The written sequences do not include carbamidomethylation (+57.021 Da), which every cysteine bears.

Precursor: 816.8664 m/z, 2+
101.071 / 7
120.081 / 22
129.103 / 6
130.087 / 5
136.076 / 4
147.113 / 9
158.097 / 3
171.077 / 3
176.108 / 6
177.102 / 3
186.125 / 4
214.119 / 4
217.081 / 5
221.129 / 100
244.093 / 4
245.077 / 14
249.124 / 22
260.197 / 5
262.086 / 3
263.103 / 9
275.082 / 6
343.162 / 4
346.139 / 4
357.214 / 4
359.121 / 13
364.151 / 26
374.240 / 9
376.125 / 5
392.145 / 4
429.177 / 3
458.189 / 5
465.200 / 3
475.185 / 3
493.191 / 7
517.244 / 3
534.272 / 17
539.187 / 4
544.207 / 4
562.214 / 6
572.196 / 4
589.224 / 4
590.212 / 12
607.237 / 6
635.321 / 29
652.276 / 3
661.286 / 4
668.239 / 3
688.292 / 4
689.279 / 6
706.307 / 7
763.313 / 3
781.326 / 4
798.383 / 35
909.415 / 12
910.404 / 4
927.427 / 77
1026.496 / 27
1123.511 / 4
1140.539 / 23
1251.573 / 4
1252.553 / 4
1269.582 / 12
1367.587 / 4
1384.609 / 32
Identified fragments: 147.113 is y1 +K, 260.197 is y2 +I, 374.240 is y3 +N, 534.272 is y4 +C, 635.321 is y5 +T, 798.383 is y6 +Y, 927.427 is y7 +E, 1026.496 is y8 +V, 1140.539 is y9 +N, 1269.582 is y10 +E, 1384.609 is y11 +D, 249.124 is b2 +TF, 364.151 is b3 +D, 493.191 is b4 +E, 607.237 is b5 +N, 706.307 is b6 +V, 129.103 is y1-H2O, 130.087 is y1-NH3, 357.214 is y3-NH3, 517.244 is y4-NH3, 909.415 is y7-H2O, 910.404 is y7-NH3, 1123.511 is y9-NH3, 1251.573 is y10-H2O, 1252.553 is y10-NH3, 1367.587 is y11-NH3, 346.139 is b3-H2O, 475.185 is b4-H2O, 589.224 is b5-H2O, 590.212 is b5-NH3, 688.292 is b6-H2O, 689.279 is b6-NH3, 221.129 is a2, 465.200 is a4, 186.125 is NV-CO internal, 214.119 is NV internal, 217.081 is DE-CO internal, 244.093 is EN internal, 245.077 is DE internal, 262.086 is TC internal, 263.103 is FD internal, 275.082 is CN internal, 343.162 is ENV internal, 359.121 is DEN internal, 392.145 is FDE internal, 458.189 is DENV internal, 120.081 is imm F, 136.076 is imm Y
Call: TFDENVEYTCNIK
Certainty: very strong
Alternative assignments: n/a
Mods: only the fixed ones; Molecular formula: C70H105N17O26S; Calculated monoisotopic mass: 1631.7137 Da; Cleavages seen: 11 of 12; Taxon: Plasmodium falciparum; Precursor neutral mass: 1631.718 Da; Order not shown by the fragments: T1-F2

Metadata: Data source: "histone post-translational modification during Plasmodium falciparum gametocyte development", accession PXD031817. Origin (species): Plasmodium falciparum 3D7. The study characterizes histone post-translational modifications in Plasmodium falciparum gametocytes across development. Histones were extracted from early (day 4, stage II), middle (day 8, stage III-IV) and late (day 12, stage V) gametocytes and analysed by mass spectrometry. Sample conditions: strain: 3D7; material: gametocytes; extract: acid-extracted histones, in-gel digest. Cleavage enzyme: trypsin. Data were collected on Q Exactive Plus.